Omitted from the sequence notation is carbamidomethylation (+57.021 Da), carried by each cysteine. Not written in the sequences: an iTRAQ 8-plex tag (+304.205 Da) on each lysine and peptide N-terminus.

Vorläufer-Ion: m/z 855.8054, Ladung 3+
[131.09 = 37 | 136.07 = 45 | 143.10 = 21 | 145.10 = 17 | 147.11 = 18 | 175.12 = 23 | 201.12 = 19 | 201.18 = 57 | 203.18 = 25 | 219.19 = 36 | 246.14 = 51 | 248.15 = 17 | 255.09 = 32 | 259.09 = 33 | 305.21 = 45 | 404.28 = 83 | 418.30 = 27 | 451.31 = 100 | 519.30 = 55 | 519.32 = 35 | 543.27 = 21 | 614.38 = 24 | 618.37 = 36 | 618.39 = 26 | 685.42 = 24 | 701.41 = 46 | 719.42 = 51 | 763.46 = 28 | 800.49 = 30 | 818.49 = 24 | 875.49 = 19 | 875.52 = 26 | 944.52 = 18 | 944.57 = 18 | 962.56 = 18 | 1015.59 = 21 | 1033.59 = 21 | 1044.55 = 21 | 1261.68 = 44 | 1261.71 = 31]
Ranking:
- VDVTVGSALDIFGGNMAYK | 90%
Molecular formula: C101[13C]14H185N27[15N]2O34S | Calculated monoisotopic mass: 2564.3770 Da | Precursor error: +6.8 ppm | Backbone bonds with an ion: 13 of 18 | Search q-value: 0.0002
Identified fragments:
* 451.31 = y1
* 614.38 = y2
* 685.42 = y3
* 1044.55 = y7
* 404.28 = b1
* 519.30 = b2
* 618.37 = b3
* 719.42 = b4
* 818.49 = b5
* 875.52 = b6
* 962.56 = b7
* 1033.59 = b8
* 1261.68 = b10
* 701.41 = b4-H2O
* 800.49 = b5-H2O
* 944.52 = b7-H2O
* 1015.59 = b8-H2O
* 201.12 = internal VT
* 136.07 = imm(Y)
* 305.21 = cleaved tag

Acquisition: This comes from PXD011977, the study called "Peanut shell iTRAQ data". The sample is from Arachis hypogaea. The sample: run type: fraction series; material: shell; extract: high-pH reversed-phase peptide fraction; itraq channels: mixed treatment conditions. Proteolytic enzyme: trypsin. Measured on TripleTOF 5600.